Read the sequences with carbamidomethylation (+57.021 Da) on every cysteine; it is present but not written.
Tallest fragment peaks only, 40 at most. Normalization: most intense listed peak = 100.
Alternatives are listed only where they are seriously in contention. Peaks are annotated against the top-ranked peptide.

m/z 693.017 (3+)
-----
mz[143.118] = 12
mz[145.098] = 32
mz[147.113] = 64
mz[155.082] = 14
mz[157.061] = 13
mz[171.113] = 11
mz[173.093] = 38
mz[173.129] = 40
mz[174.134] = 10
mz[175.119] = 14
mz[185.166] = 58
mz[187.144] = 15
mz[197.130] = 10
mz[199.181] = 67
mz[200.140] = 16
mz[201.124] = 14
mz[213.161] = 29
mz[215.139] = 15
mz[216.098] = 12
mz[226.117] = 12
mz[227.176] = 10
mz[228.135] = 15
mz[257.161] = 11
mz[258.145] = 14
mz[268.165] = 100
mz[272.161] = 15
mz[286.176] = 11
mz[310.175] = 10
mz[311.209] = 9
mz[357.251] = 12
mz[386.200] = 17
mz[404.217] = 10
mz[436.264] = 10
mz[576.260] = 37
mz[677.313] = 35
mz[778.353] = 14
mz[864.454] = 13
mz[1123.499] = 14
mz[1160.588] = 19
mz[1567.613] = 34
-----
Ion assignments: 143.118 internal GL-28, 145.098 a2, 147.113 y1, 155.082 b2-18, 171.113 internal GL, 173.093 b2, 185.166 internal LV-28, 187.144 internal TL-28, 197.130 internal TL-18, 200.140 internal NL-28, 213.161 internal LV, 215.139 internal TL, 216.098 internal NT, 228.135 internal NL, 257.161 y2-18, 258.145 y2-17, 268.165 b3-18, 272.161 internal LTG, 286.176 b3, 386.200 y3-18, 404.217 y3, 576.260 y5, 677.313 y6, 778.353 y7, 1123.499 y11
Top hit: ATLVNLTGLAGSSNTTGDEQK, probable
Molecular formula: C85H145N25O35; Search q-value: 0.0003; Protein: Fructose-1,6-bisphosphatase (SMACR_03433, A0A8S8ZIH3); Location: 64-84; Residues the ladder does not order: A1-T2, V4-A10, G11-N14, G17-D18, E19-Q20

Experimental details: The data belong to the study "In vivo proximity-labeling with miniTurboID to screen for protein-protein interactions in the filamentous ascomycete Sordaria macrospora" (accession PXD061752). Sampled organism(s): Sordaria macrospora. Sample conditions: material: mycelium, biotin affinity-enriched proteins; medium: Biomalt maize medium. Digestion was done with trypsin. The data come from Q Exactive HF. The software merged each recognised isotope cluster into one peak at charge 1.